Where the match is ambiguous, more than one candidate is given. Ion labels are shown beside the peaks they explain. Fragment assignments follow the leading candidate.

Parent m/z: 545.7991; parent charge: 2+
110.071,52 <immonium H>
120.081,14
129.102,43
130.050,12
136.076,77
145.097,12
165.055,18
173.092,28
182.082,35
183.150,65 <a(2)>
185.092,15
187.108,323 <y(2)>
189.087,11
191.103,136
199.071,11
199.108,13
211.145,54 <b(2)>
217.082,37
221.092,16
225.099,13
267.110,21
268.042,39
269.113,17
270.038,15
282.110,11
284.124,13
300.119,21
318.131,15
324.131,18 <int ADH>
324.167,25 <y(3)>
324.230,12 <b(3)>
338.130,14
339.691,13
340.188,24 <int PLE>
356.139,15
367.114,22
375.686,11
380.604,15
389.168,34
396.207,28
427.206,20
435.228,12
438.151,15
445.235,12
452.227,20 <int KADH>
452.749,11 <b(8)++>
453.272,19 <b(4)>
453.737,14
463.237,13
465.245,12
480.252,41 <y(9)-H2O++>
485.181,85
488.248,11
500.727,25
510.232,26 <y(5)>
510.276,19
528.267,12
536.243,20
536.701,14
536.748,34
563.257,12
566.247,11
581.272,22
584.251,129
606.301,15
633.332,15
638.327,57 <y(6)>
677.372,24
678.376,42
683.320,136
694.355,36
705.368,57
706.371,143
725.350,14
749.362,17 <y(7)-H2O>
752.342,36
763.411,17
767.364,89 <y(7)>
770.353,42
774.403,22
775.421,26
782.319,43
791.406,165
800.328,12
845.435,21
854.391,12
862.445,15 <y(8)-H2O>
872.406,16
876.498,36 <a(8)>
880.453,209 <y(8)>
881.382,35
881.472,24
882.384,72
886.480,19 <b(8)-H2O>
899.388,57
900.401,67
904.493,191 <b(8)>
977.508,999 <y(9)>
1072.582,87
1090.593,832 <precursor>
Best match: IPLEKADHPA
Probability: 0.99
Theoretical neutral mass: 1089.5819 Da
Precursor mass error: +1.6 ppm
Explained intensity: 56%
Cleavages seen: 7 of 9
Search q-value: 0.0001
Protein: CGG triplet repeat-binding protein 1 (CGGBP1, Q9UFW8)
Position in protein: 116-125
Protein's organism: Homo sapiens

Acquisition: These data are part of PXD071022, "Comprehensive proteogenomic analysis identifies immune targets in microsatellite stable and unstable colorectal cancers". The sample was prepared from Homo sapiens. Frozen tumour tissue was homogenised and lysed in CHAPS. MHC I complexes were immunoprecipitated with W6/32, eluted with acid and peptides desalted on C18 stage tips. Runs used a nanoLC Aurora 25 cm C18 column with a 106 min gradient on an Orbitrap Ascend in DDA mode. The sample: material: primary tumor tissue (colon); clinical group: colorectal adenocarcinoma; extract: HLA class I peptides (W6/32 immunoprecipitation). There was no protease digestion in this experiment. Instrument: Orbitrap Ascend.